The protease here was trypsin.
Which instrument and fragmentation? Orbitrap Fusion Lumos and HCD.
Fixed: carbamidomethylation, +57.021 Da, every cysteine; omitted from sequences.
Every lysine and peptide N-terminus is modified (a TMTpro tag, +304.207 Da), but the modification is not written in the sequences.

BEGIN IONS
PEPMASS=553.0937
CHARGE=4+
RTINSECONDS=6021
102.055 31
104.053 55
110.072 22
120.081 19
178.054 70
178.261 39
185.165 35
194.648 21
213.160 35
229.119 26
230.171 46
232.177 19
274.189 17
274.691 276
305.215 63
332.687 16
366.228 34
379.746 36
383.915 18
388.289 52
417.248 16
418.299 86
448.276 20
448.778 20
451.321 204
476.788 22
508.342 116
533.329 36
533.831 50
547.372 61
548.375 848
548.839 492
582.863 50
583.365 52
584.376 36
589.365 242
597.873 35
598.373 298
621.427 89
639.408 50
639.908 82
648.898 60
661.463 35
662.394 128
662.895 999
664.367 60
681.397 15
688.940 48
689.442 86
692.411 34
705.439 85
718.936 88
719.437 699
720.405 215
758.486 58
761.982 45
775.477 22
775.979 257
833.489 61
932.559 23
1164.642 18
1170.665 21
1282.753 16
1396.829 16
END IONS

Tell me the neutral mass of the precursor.
2208.346 Da. Working: subtract the proton mass 1.00728 from the m/z, then multiply by 4.

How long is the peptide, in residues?
15 residues.

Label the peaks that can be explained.
451.321 y1 | 508.342 y2 | 621.427 y3 | 758.486 y4 | 379.746 y4++ | 448.276 y5++ | 476.788 y6++ | 533.329 y7++ | 582.863 y8++ | 639.408 y9++ | 688.940 y10++ | 418.299 b1 | 589.365 b3 | 720.405 b4 | 833.489 b5 | 932.559 b6 | 692.411 a4 | 548.839 parent-NH3++++ | 104.053 Imm-M | 110.072 Imm-H | 305.215 whole tag | 448.778 y5++ isotope | 583.365 y8++ isotope

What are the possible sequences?
LGNMIVIVLGHHLGK
Certainty: near certain, 99%

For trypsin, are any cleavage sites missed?
It has none.

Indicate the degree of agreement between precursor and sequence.
A theoretical m/z of 553.0929 puts the error at +1.4 ppm.

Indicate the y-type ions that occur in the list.
y1, y2, y3, y4, y5, y6, y7, y8, y9 and y10.

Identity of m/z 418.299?
m/z: 418.299 | Ion: b1 | Description: the first residue (L), charge 1+